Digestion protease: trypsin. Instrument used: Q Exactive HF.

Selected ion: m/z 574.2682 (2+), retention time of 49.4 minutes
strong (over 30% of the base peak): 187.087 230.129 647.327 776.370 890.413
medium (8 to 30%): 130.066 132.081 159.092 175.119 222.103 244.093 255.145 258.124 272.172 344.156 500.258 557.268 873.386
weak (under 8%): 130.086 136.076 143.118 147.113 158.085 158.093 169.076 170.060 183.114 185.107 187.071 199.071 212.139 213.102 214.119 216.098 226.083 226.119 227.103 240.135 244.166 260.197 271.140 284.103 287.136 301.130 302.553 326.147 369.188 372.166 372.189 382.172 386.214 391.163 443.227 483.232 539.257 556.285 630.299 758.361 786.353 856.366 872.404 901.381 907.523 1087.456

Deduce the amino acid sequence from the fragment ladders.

The 2+ precursor at m/z 574.2682 corresponds to a neutral mass of 1146.522 Da.

y series read C-terminus first; origin at water plus a proton (19.018):
y1 175.119: +156.101 = R
y2 272.172: +97.053 = P
y3 386.214: +114.042 = N
y4 500.258: +114.044 = N
y5 647.327: +147.069 = F
y6 776.370: +129.043 = E
y7 890.413: +114.043 = N
End of the y ladder to MH+: 257.12 = possibly A + W, or E + Q

Stepping through the b ions from the N-terminus, beginning from a proton (1.007):
b2 258.124: +257.117 = possibly A + W, or E + Q
b3 372.166: +114.042 = N

The steps fix [gap 257.117]NEFNNPR, where a mass stands for residues that they leave open.

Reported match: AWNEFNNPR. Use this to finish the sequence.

257.117: AW, 257.116 by calculation
Total: 1146.521 Da calculated, 1146.522 Da from the precursor.

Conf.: 99%
Peak annotations: y1-NH3 158.09, imm. W 159.09, y1 175.12, internal NE-CO 216.10, internal NE-H2O 226.08, a2 230.13, internal NE 244.09, y2-NH3 255.15, b2 258.12, y2 272.17, internal WN 301.13, internal NNP 326.15, y3-NH3 369.19, b3 372.17, y3 386.21, internal NEF 391.16, y4-NH3 483.23, y4 500.26, y5-NH3 630.30, y5 647.33, y6-H2O 758.36, y6 776.37, y7-H2O 872.40, y7-NH3 873.39, y7 890.41